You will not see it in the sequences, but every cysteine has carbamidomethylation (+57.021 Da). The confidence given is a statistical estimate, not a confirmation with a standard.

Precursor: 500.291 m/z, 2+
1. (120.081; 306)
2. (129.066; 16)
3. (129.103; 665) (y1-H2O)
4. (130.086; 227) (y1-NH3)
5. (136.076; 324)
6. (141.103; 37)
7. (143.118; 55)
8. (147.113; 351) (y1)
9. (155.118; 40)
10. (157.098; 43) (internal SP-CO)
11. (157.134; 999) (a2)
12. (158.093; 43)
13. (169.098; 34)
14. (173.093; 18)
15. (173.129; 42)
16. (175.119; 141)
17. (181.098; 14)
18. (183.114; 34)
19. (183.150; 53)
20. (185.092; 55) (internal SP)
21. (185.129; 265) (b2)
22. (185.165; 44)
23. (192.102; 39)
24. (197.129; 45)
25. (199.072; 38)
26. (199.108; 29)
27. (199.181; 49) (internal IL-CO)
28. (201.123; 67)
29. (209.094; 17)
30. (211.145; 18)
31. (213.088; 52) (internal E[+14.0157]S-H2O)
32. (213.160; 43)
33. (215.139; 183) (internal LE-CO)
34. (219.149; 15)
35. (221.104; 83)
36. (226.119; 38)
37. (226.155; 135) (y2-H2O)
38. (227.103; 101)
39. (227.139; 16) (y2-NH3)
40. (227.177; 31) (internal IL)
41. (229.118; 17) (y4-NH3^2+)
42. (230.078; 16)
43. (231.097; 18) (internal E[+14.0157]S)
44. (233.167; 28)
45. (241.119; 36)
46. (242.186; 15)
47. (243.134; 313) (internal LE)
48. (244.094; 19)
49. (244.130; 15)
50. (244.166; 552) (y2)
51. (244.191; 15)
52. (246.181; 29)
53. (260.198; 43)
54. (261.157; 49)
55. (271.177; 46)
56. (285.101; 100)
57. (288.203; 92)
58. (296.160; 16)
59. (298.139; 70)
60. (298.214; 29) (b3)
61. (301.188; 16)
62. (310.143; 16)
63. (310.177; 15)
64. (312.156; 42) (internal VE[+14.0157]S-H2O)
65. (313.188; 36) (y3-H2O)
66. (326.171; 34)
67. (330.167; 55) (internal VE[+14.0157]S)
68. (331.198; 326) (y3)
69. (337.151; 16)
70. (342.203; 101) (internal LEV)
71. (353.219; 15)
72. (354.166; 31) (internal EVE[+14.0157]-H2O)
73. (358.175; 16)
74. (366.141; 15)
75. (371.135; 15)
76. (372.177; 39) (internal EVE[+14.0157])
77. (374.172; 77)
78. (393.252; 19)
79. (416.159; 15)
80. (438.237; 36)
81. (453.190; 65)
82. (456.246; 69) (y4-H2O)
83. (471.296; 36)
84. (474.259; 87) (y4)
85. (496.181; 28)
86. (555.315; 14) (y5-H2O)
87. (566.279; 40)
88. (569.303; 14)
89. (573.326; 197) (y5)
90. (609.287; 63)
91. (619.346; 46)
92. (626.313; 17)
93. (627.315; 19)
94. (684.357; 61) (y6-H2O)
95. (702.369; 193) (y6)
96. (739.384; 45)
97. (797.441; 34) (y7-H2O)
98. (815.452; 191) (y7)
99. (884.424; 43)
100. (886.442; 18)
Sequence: AILEVE[+14.0157]SPK 0.90
Mods: methylation on E6
Formula: C45H78N10O15
Calculated mass: 998.5648 Da
From protein: M18 family aminopeptidase (TDE_2589, Q73K28)
Neutral mass: 998.567 Da
Residues the ladder does not order: A1-I2

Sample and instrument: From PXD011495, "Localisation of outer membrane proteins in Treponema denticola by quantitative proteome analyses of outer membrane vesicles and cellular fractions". Source species: Treponema denticola ATCC 35405. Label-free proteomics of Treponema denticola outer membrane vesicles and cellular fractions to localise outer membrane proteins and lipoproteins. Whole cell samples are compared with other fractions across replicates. Sample details: strain: ATCC 35405. The enzyme used for digestion was trypsin. Precursors were fragmented using HCD; instrument: Q Exactive.